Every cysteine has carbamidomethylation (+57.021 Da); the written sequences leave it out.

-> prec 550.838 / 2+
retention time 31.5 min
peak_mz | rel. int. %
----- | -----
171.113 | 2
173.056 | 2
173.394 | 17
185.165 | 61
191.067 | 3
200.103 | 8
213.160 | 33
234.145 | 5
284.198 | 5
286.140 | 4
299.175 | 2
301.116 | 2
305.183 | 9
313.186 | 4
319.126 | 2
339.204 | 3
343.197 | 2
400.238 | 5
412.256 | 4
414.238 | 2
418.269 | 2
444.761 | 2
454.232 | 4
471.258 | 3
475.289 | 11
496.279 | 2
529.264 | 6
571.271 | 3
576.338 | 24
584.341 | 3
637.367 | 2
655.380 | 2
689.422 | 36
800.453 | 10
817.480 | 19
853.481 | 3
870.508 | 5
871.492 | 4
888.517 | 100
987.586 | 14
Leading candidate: IVAQLTGIASK
How sure: 0.99
Runners-up: none in contention
PTMs: none
Chemical formula: C49H89N13O15
Monoisotopic mass: 1099.6601 Da
Share of listed intensity explained: 86%
Protein: Hydrolase (FEAC_13020, A0A0D8FV39)
Position in protein: 267-277
Protein's organism: Ferrimicrobium acidiphilum
Measured neutral mass: 1099.661 Da
Residues the ladder does not order: S10-K11
Peaks accounted for:
internal-VA	171.113
a2	185.165
internal-AQ	200.103
b2	213.160
y2	234.145
b3	284.198
internal-VAQ	299.175
y3	305.183
internal-AQL	313.186
internal-QLT	343.197
y8-H2O^2	400.238
b4	412.256
internal-AQLT	414.238
y4	418.269
y9^2	444.761
y5	475.289
y6	576.338
y7	689.422
y8-NH3	800.453
y8	817.480
y9-H2O	870.508
y9-NH3	871.492
y9	888.517
y10	987.586

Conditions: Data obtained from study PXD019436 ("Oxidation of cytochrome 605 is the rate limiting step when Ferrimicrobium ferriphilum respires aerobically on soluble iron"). Biological source: Ferrimicrobium acidiphilum DSM 19497. Recorded for this sample: run type: fraction series; strain: DSM 19497; material: cells; fraction: basic reverse phase fraction 02. Protease used: trypsin. These are HCD spectra acquired on Orbitrap Fusion.